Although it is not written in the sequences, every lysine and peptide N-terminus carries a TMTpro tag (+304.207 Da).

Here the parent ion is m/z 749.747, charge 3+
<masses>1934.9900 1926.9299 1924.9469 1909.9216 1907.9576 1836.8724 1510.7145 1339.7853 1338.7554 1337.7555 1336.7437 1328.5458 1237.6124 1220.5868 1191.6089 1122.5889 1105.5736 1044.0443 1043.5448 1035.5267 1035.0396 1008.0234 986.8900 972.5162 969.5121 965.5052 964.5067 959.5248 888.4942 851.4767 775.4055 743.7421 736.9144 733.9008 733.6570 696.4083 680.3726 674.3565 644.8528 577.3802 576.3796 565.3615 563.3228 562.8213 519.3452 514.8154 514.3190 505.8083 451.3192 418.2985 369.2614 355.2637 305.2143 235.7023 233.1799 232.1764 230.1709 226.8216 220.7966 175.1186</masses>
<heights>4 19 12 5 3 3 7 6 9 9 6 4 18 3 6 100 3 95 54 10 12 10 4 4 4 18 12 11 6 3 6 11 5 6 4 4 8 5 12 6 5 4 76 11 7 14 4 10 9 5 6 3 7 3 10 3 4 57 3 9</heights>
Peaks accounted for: 175.12 y1 +R, 674.36 y6, 775.41 y7 +T, 888.49 y8 +L, 959.52 y9 +A, 1122.59 y10 +Y, 1237.61 y11 +N[Deamidated], 1510.71 y14 +GSE, 369.26 b1++ +K, 505.81 b4++ +GSE, 563.32 b5++ +N[Deamidated], 644.85 b6++ +Y, 680.37 b7++ +A, 736.91 b8++ +L, 1220.59 y11-NH3, 743.74 prec-H2O+++, 305.21 tag ion
Assignment: KGSEN[Deamidated]YALTTNQGVR
Certainty: almost certain, 99%
Other candidates: none in contention
Modifications: deamidation on N5
Intensity explained: 39%
Backbone bonds with an ion: 8 of 14
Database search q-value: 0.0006
Observed mass: 2246.219 Da

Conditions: The proteins underwent trypsin digestion. Instrument used: Orbitrap Fusion Lumos.